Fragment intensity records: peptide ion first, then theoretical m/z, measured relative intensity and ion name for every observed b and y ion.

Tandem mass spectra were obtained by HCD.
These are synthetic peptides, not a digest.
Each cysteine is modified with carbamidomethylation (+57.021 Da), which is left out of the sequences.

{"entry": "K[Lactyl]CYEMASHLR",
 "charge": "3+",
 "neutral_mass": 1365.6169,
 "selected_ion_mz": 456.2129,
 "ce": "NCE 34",
 "m_z": [175.119, 213.135, 256.651, 262.612, 288.203, 292.169, 357.689, 422.211, 425.262, 503.742, 512.294, 524.217, 583.331, 714.372, 843.414, 1006.477],
 "intensity": [389, 233, 185, 9, 394, 99, 100, 26, 426, 56, 982, 2, 999, 850, 719, 114],
 "assignment": ["y(1)", "y(3)^2", "y(4)^2", "b(3)^2", "y(2)", "y(5)^2", "y(6)^2", "y(7)^2", "y(3)", "y(8)^2", "y(4)", "b(3)", "y(5)", "y(6)", "y(7)", "y(8)"]}

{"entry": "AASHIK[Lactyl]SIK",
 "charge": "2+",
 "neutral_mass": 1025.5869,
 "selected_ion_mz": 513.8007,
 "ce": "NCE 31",
 "m_z": [143.081, 147.113, 230.114, 260.197, 340.690, 347.229, 367.172, 384.206, 399.248, 442.764, 478.282, 480.257, 547.345, 660.429, 680.373, 767.405, 880.489, 884.520, 955.557],
 "intensity": [290, 568, 104, 106, 41, 263, 999, 118, 504, 803, 390, 195, 306, 457, 148, 222, 113, 244, 102],
 "assignment": ["b(2)", "y(1)", "b(3)", "y(2)", "b(6)^2", "y(3)", "b(4)", "b(7)^2", "y(6)^2", "y(7)^2", "y(8)^2", "b(5)", "y(4)", "y(5)", "b(6)", "b(7)", "b(8)", "y(7)", "y(8)"]}

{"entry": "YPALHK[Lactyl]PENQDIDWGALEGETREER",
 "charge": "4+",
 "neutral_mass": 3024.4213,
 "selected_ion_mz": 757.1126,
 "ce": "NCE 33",
 "m_z": [175.119, 261.123, 304.162, 332.160, 345.680, 391.713, 410.201, 433.204, 438.712, 445.245, 503.233, 504.761, 559.775, 561.783, 582.303, 595.294, 623.805, 625.812, 673.312, 674.330, 683.325, 690.353, 716.844, 717.344, 736.352, 748.677, 774.358, 782.420, 797.381, 815.382, 819.396, 830.900, 861.069, 876.417, 888.413, 922.442, 952.443, 954.793, 1005.460, 1008.515, 1009.464, 1073.985, 1122.512, 1222.570, 1250.616, 1291.099, 1347.641, 1365.643, 1431.686, 1432.682, 1593.754],
 "intensity": [180, 66, 188, 34, 57, 27, 15, 15, 116, 26, 41, 59, 84, 47, 77, 117, 630, 54, 20, 25, 164, 65, 999, 751, 27, 29, 825, 276, 24, 34, 100, 360, 24, 69, 371, 18, 106, 47, 20, 81, 90, 23, 193, 33, 18, 15, 14, 68, 15, 27, 27],
 "assignment": ["y(1)", "b(2)", "y(2)", "b(3)", "y(5)^2", "b(6)^2", "y(6)^2", "y(3)", "y(7)^2", "b(4)", "y(8)^2", "b(8)^2", "y(9)^2", "b(9)^2", "b(5)", "y(10)^2", "y(11)^2", "b(10)^2", "y(17)^3", "b(17)^3", "b(11)^2", "y(5)", "y(12)^2", "b(18)^3", "b(19)^3", "y(19)^3", "y(13)^2", "b(6)", "b(13)^2", "y(20)^3", "y(6)", "y(14)^2", "y(21)^3", "y(7)", "y(15)^2", "y(23)^3", "y(16)^2", "y(24)^3", "y(8)", "b(8)", "y(17)^2", "y(18)^2", "y(19)^2", "y(20)^2", "b(10)", "y(21)^2", "y(22)^2", "b(11)", "y(24)^2", "y(12)", "b(13)"]}

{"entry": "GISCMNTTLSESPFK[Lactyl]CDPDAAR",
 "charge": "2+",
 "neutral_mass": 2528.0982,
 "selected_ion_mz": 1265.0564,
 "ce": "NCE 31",
 "m_z": [171.113, 175.119, 246.156, 258.145, 317.193, 418.175, 432.220, 529.273, 644.300, 865.354, 990.952, 1004.447, 1151.515, 1194.513, 1525.666, 1725.782, 1980.897, 2000.840],
 "intensity": [57, 213, 113, 48, 302, 5, 37, 999, 204, 24, 38, 1, 3, 6, 5, 5, 5, 4],
 "assignment": ["b(2)", "y(1)", "y(2)", "b(3)", "y(3)", "b(4)", "y(4)", "y(5)", "y(6)", "b(8)", "y(17)^2", "y(8)", "y(9)", "b(11)", "b(14)", "b(15)", "y(17)", "b(17)"]}

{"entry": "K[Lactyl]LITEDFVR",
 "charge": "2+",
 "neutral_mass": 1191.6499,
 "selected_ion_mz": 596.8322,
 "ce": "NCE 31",
 "m_z": [175.119, 274.187, 314.207, 421.256, 427.292, 509.776, 528.339, 536.283, 657.382, 665.325, 766.373, 879.457, 992.541, 1018.546],
 "intensity": [426, 64, 332, 152, 167, 19, 16, 159, 15, 159, 703, 999, 262, 10],
 "assignment": ["y(1)", "y(2)", "b(2)", "y(3)", "b(3)", "b(8)^2", "b(4)", "y(4)", "b(5)", "y(5)", "y(6)", "y(7)", "y(8)", "b(8)"]}

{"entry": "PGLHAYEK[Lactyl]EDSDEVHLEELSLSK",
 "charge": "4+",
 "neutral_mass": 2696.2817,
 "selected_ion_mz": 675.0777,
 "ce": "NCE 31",
 "m_z": [147.113, 234.145, 268.166, 320.166, 347.229, 384.687, 405.224, 434.261, 476.262, 484.745, 528.290, 534.262, 547.345, 549.267, 577.276, 577.824, 593.932, 606.780, 639.325, 642.346, 686.995, 699.859, 707.810, 717.655, 743.375, 768.367, 772.331, 800.889, 805.430, 848.410, 865.410, 867.417, 918.514, 965.468, 968.484, 1011.458, 1055.573, 1075.979, 1147.040, 1154.642, 1283.684, 1729.813],
 "intensity": [856, 523, 81, 63, 128, 68, 553, 238, 999, 322, 405, 45, 61, 306, 169, 125, 134, 190, 348, 261, 36, 282, 42, 98, 328, 837, 112, 444, 445, 23, 423, 36, 354, 204, 333, 72, 76, 268, 20, 148, 20, 17],
 "assignment": ["y(1)", "y(2)", "b(3)", "b(6)^2", "y(3)", "b(7)^2", "b(4)", "y(4)", "b(5)", "b(8)^2", "y(9)^2", "y(14)^3", "y(5)", "b(9)^2", "y(15)^3", "y(10)^2", "b(15)^3", "b(10)^2", "b(6)", "y(11)^2", "y(17)^3", "y(12)^2", "b(12)^2", "b(18)^3", "y(13)^2", "b(7)", "b(13)^2", "y(14)^2", "y(7)", "y(21)^3", "y(15)^2", "y(22)^3", "y(8)", "y(16)^2", "b(8)", "b(17)^2", "y(9)", "b(18)^2", "y(19)^2", "y(10)", "y(11)", "y(15)"]}

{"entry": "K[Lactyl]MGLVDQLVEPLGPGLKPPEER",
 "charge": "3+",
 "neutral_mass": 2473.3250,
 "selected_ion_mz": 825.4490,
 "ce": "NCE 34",
 "m_z": [175.119, 304.162, 332.164, 389.185, 433.204, 479.257, 502.269, 511.785, 530.257, 540.296, 596.838, 601.338, 627.310, 645.364, 709.886, 755.405, 759.420, 815.962, 844.423, 868.489, 879.991, 925.510, 937.505, 957.507, 987.039, 1022.563, 1043.581, 1072.092, 1079.584, 1137.612, 1192.668, 1289.721, 1418.764, 1517.832, 1630.916],
 "intensity": [217, 225, 604, 642, 248, 34, 162, 137, 63, 168, 37, 69, 917, 550, 129, 182, 141, 111, 67, 49, 80, 44, 228, 81, 115, 347, 40, 149, 347, 77, 68, 999, 342, 146, 36],
 "assignment": ["y(1)", "y(2)", "b(2)", "b(3)", "y(3)", "b(8)^2", "b(4)", "y(9)^2", "y(4)", "y(10)^2", "y(11)^2", "b(5)", "y(5)", "y(12)^2", "y(13)^2", "y(6)", "y(14)^2", "y(15)^2", "b(7)", "y(7)", "y(16)^2", "y(8)", "y(17)^2", "b(8)", "y(18)^2", "y(9)", "y(19)^2", "y(20)^2", "y(10)", "y(21)^2", "y(11)", "y(12)", "y(13)", "y(14)", "y(15)"]}

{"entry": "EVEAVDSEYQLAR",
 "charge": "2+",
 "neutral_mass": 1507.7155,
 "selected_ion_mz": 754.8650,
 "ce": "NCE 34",
 "m_z": [175.119, 229.118, 246.156, 358.161, 359.240, 429.198, 487.299, 650.362, 779.405, 866.437, 981.464, 1080.532, 1151.569, 1263.574, 1280.612],
 "intensity": [126, 201, 85, 157, 64, 104, 74, 205, 111, 464, 999, 439, 353, 39, 282],
 "assignment": ["y(1)", "b(2)", "y(2)", "b(3)", "y(3)", "b(4)", "y(4)", "y(5)", "y(6)", "y(7)", "y(8)", "y(9)", "y(10)", "b(11)", "y(11)"]}

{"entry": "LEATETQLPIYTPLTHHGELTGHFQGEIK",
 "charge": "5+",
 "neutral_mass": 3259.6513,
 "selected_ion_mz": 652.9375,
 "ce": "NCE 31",
 "m_z": [147.113, 243.134, 260.197, 287.663, 314.171, 361.198, 415.219, 420.219, 429.727, 446.261, 458.238, 484.913, 508.762, 530.599, 544.261, 565.304, 634.327, 645.309, 658.336, 668.010, 668.346, 711.360, 721.388, 722.364, 726.865, 760.059, 773.368, 792.410, 830.104, 845.918, 847.431, 886.452, 915.468, 950.987, 1001.511, 1002.015, 1016.516, 1083.042, 1129.600, 1139.584, 1188.111, 1258.643, 1308.682, 1315.664, 1452.723],
 "intensity": [605, 487, 365, 15, 321, 47, 230, 25, 56, 43, 49, 69, 40, 24, 85, 79, 809, 241, 250, 103, 385, 26, 101, 350, 434, 21, 468, 597, 27, 27, 7, 137, 449, 999, 249, 381, 78, 734, 211, 171, 82, 33, 11, 93, 47],
 "assignment": ["y(1)", "b(2)", "y(2)", "y(5)^2", "b(3)", "y(6)^2", "b(4)", "y(11)^3", "y(7)^2", "y(4)", "y(8)^2", "y(13)^3", "y(9)^2", "y(14)^3", "b(5)", "y(10)^2", "y(17)^3", "b(6)", "y(12)^2", "y(18)^3", "b(18)^3", "b(19)^3", "y(6)", "y(19)^3", "y(13)^2", "y(20)^3", "b(7)", "y(21)^3", "y(22)^3", "y(15)^2", "b(23)^3", "b(8)", "y(8)", "y(17)^2", "y(18)^2", "b(18)^2", "y(9)", "y(19)^2", "y(10)", "y(20)^2", "y(21)^2", "y(11)", "y(23)^2", "y(12)", "y(13)"]}